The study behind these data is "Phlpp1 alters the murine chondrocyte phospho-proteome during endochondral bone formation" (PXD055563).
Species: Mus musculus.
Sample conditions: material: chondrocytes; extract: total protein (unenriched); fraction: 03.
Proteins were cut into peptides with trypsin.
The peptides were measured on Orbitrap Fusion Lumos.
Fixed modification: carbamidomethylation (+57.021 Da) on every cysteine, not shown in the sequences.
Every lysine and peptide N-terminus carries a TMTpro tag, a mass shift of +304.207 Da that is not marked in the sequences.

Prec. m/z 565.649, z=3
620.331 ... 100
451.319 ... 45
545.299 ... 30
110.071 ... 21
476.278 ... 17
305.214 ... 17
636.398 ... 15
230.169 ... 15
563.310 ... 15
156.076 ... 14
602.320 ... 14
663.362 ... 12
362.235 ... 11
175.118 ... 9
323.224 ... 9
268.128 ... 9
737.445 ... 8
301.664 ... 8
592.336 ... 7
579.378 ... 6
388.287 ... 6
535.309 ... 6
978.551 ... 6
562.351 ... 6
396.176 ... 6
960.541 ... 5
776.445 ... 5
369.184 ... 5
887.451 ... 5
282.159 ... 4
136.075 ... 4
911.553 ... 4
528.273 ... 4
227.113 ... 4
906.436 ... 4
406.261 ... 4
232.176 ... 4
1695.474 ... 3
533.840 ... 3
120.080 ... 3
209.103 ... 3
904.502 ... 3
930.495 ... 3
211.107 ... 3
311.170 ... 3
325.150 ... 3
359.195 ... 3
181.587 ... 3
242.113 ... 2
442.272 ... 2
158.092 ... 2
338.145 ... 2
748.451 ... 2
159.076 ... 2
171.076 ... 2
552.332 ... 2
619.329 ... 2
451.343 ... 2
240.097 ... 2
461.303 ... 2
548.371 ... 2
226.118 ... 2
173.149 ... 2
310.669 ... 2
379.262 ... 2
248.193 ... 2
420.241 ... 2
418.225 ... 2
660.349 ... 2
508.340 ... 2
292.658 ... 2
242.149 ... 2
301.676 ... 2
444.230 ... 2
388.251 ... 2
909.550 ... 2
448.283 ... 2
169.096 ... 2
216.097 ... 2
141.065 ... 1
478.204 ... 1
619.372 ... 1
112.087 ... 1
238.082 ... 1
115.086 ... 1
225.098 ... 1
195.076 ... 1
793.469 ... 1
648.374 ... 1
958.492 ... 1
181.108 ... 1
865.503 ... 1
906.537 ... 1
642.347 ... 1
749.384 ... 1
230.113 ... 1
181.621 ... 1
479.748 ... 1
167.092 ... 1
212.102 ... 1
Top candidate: GNSGPP[Oxidation]GATGQK (very likely)
Mods: oxidation on P6
Formula: C59[13C]14H121N17[15N]4O24
Theoretical neutral mass: 1693.9244 Da
Protein: Collagen alpha-3(VI) chain (Col6a3, E9PWQ3)
Protein's organism: Mus musculus
Precursor neutral mass: 1693.925 Da
Ions assigned: 451.319 -> y1 | 579.378 -> y2 | 636.398 -> y3 | 737.445 -> y4 | 865.503 -> y6 | 978.551 -> y7 | 362.235 -> b1 | 476.278 -> b2 | 563.310 -> b3 | 620.331 -> b4 | 887.451 -> b7 | 958.492 -> b8 | 562.351 -> y2-17 | 619.372 -> y3-17 | 960.541 -> y7-18 | 545.299 -> b3-18 | 602.320 -> b4-18 | 448.283 -> a2 | 592.336 -> a4 | 930.495 -> a8 | 141.065 -> internal TG-18 | 159.076 -> internal TG | 171.076 -> internal P[Oxidation]G | 211.107 -> internal PP[Oxidation] | 212.102 -> internal GAT-18 | 230.113 -> internal GAT | 242.113 -> internal SGP | 268.128 -> internal GPP[Oxidation] | 325.150 -> internal GPP[Oxidation]G | 305.214 -> cleaved tag